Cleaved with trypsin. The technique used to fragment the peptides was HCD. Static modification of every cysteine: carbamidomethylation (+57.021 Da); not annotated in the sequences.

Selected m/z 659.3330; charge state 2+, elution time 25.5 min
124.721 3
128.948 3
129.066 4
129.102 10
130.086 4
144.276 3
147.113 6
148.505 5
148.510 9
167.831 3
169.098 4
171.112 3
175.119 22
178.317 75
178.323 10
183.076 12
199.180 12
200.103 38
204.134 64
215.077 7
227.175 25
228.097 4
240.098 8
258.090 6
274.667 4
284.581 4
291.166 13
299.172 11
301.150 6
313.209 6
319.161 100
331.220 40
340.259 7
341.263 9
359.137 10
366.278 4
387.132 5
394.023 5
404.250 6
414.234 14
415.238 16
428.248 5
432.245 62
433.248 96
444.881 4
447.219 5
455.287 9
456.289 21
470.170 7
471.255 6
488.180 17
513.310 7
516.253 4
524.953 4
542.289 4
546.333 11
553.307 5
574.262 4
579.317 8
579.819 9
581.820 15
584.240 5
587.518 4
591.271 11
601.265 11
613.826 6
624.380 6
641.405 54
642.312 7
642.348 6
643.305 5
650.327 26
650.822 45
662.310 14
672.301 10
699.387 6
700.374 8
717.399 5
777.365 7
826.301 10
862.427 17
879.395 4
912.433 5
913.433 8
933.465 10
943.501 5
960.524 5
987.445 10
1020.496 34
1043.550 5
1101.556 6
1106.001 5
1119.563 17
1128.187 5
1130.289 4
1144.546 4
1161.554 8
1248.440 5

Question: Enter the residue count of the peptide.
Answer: The peptide is 11 residues long.

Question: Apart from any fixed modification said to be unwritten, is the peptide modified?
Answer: No.

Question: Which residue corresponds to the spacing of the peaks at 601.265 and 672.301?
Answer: The step is 71.036; alanine (A) has residue mass 71.037 and matches it.

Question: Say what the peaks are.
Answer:
175.119,y1
331.220,y2
717.399,y6
579.317,y10^2
258.090,b2
359.137,b3
488.180,b4
601.265,b5
672.301,b6
987.445,b9
313.209,y2-H2O
516.253,y4-NH3
699.387,y6-H2O
700.374,y6-NH3
1043.550,y9-NH3
470.170,b4-H2O
650.327,precursor-H2O^2
650.822,precursor-NH3^2
579.819,y10^2+i

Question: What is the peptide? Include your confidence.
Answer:
#1 CPTEIAISDRR (prob. 0.99)